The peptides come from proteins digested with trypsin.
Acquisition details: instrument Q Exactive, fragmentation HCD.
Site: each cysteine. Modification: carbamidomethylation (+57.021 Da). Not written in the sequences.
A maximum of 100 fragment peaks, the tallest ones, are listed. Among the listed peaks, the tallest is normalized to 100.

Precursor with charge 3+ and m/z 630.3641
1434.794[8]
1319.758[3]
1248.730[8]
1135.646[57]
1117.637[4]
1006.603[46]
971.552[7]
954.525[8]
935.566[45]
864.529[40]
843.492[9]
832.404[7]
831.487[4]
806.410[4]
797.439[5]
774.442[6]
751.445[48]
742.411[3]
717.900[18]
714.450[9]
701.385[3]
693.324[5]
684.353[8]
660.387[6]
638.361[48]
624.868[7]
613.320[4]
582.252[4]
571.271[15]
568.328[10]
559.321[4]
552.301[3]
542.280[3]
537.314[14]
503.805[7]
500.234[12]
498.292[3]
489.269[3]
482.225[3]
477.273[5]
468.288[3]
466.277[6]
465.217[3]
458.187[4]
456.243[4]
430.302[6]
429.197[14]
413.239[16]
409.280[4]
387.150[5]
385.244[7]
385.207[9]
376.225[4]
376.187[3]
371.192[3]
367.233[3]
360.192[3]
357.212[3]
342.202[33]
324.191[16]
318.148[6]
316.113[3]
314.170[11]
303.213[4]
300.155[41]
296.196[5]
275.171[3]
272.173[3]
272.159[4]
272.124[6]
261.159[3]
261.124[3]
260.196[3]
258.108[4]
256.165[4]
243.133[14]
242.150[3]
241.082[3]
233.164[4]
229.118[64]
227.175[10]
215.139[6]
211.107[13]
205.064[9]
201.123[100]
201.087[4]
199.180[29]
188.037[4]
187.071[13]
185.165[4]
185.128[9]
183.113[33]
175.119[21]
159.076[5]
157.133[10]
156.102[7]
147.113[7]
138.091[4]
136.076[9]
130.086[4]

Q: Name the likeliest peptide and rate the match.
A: EVLIDAIEAALITAYKR (99%)

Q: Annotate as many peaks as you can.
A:
ion	m/z
a2	201.12
b2	229.12
y10	1135.65
y6	751.45
y5	638.36
y9	1006.60
y8	935.57
int IDA	300.16
y7	864.53
b3	342.20
int LI-CO	199.18
y1	175.12
y13++	717.90
b3-H2O	324.19
int LIDA	413.24
y4	537.31
int DAIE	429.20
int IE	243.13
int DA	187.07
b2-H2O	211.11
int AIE	314.17
int LI	227.18
y10++	568.33
int AI-CO	157.13
int AIEA	385.21
int AI	185.13
immonium Y	136.08
y11	1248.73
y13	1434.79
y11++	624.87
y9++	503.81
int EAA	272.12
y3	466.28
int IT	215.14
y14++	774.44
y12++	660.39
int DA-CO	159.08
y2	303.21
y10-H2O	1117.64
int AAL	256.17
y10-H2O++	559.32
y6++	376.23
int EA	201.09
y12	1319.76
y8++	468.29
b5-H2O	552.30
Probably co-isolated: GM[Oxidation]LFLDLIQEGNLGLIK, charge 3, m/z 630.69; its peaks: y1 147.11, b2 205.06, y2 260.20, b3 318.15, y4 430.30, b4 465.22, b6 693.32, y7 714.45, b7 806.41, y8 843.49, y9 971.55